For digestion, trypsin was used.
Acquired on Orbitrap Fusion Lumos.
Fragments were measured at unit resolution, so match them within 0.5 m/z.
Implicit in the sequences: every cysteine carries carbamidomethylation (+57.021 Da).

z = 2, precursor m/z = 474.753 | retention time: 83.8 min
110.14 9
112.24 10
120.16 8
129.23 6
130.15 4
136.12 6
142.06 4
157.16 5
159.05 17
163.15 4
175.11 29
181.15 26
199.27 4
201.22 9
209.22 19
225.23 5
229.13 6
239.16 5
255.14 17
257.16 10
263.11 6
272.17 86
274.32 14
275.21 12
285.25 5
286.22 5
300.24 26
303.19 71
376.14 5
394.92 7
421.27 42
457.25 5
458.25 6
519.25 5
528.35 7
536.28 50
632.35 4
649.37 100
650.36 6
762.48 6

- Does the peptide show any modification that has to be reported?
  Yes. Reportable: an acetaldehyde adduct on the N-terminus.

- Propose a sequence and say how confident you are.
  (+26.02)-CLLDFVR
Conf.: good

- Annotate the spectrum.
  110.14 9 unassigned
112.24 10 unassigned
120.16 8 imm. F
129.23 6 unassigned
130.15 4 unassigned
136.12 6 unassigned
142.06 4 unassigned
157.16 5 y1-H2O
159.05 17 a1
163.15 4 unassigned
175.11 29 y1
181.15 26 unassigned
199.27 4 unassigned
201.22 9 unassigned
209.22 19 unassigned
225.23 5 unassigned
229.13 6 unassigned
239.16 5 unassigned
255.14 17 unassigned
257.16 10 y2-NH3
263.11 6 unassigned
272.17 86 a2
274.32 14 y2
275.21 12 unassigned
285.25 5 unassigned
286.22 5 unassigned
300.24 26 b2
303.19 71 unassigned
376.14 5 unassigned
394.92 7 unassigned
421.27 42 y3
457.25 5 unassigned
458.25 6 unassigned
519.25 5 y4-NH3
528.35 7 b4
536.28 50 y4
632.35 4 y5-NH3
649.37 100 y5
650.36 6 y5 13C
762.48 6 y6